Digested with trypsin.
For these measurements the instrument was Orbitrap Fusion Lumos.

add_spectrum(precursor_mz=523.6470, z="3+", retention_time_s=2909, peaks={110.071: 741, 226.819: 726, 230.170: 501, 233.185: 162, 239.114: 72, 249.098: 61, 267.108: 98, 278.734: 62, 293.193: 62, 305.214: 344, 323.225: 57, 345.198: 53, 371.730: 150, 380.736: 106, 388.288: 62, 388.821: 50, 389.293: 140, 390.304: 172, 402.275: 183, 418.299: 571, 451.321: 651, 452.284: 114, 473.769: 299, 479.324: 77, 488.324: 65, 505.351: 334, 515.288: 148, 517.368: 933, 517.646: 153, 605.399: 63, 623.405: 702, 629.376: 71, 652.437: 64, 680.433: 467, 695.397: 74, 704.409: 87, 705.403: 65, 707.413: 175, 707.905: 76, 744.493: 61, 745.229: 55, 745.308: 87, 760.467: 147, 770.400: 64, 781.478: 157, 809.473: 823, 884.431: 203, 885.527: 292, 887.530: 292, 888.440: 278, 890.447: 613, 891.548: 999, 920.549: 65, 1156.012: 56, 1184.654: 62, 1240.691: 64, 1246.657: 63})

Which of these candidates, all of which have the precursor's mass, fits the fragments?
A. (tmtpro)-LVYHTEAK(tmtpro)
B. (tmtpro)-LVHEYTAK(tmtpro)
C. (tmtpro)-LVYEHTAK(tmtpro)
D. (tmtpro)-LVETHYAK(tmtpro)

(tmtpro)-LVYEHTAK(tmtpro), candidate C. Counting the matched b and y ions gives 4 for A, 5 for B, 9 for C and 3 for D.

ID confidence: secure, 98%
Fragment ions: imm(H) 110.071 | internal HT 239.114 | internal EH-H2O 249.098 | internal EH 267.108 | cleaved tag 305.214 | y4-H2O++ 371.730 | y4++ 380.736 | a1+ 390.304 | b1+ 418.299 | y1+ 451.321 | b5++ 473.769 | b6-H2O++ 515.288 | b2+ 517.368 | parent-H2O+++ 517.646 | y3-H2O+ 605.399 | y3+ 623.405 | a3+ 652.437 | b3+ 680.433 | y4+ 760.467 | a4+ 781.478 | b4+ 809.473